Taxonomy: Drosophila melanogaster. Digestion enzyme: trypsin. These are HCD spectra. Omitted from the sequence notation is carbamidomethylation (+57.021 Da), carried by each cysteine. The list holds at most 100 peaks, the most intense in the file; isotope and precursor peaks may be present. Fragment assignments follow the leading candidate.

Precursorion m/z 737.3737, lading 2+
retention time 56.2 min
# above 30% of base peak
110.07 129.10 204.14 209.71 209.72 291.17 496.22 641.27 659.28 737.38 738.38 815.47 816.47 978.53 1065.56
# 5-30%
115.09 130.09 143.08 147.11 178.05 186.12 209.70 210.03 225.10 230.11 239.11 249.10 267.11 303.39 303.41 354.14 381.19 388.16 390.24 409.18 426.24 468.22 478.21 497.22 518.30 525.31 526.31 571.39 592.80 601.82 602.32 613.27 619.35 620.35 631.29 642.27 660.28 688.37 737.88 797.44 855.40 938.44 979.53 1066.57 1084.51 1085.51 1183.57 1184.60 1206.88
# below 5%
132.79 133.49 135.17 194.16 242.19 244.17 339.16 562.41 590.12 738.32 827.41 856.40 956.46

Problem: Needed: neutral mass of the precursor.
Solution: By the relation M = (m/z − 1.00728) × 2, M is 1472.733 Da.

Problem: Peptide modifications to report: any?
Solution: Nope.

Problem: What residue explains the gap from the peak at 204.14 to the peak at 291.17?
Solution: The match is serine (S): gap 87.03, residue mass 87.03.

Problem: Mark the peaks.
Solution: 110.07 is immonium H, 115.09 is a2, 129.10 is y1-H2O, 130.09 is y1-NH3, 143.08 is b2, 147.11 is y1, 186.12 is y2-H2O, 204.14 is y2, 225.10 is int. HS, 230.11 is int. TQ, 239.11 is int. EH-CO, 249.10 is int. EH-H2O, 267.11 is int. EH, 291.17 is y3, 354.14 is int. EHS, 381.19 is a4, 388.16 is int. HSY, 390.24 is y4, 409.18 is b4, 426.24 is int. PVTQ, 468.22 is a5, 478.21 is b5-H2O, 496.22 is b5, 497.22 is b5 isotope, 518.30 is y5, 525.31 is int. PVTQV, 526.31 is int. PVTQV isotope, 592.80 is y11-H2O^2, 601.82 is y11^2, 602.32 is y11^2 isotope, 619.35 is y6, 620.35 is y6 isotope, 631.29 is a6, 641.27 is b6-H2O, 642.27 is b6-H2O isotope, 659.28 is b6, 660.28 is b6 isotope, 815.47 is y8, 816.47 is y8 isotope, 827.41 is a8, 855.40 is b8, 856.40 is b8 isotope, 938.44 is b9-H2O, 956.46 is b9, 978.53 is y9, 979.53 is y9 isotope, 1065.56 is y10, 1066.57 is y10 isotope, 1084.51 is b10, 1085.51 is b10 isotope, 1183.57 is b11

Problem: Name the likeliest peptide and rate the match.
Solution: AAEHSYPVTQVSGK (prob. 0.99)

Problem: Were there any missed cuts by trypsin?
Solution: The peptide contains none.

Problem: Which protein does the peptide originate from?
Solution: LD36566p (CG1532, Q7K0S8), residues 107 to 120; the same sequence is also encoded elsewhere (other genes: 1).

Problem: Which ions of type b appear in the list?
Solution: b2, b4, b5, b6, b8, b9, b10 and b11.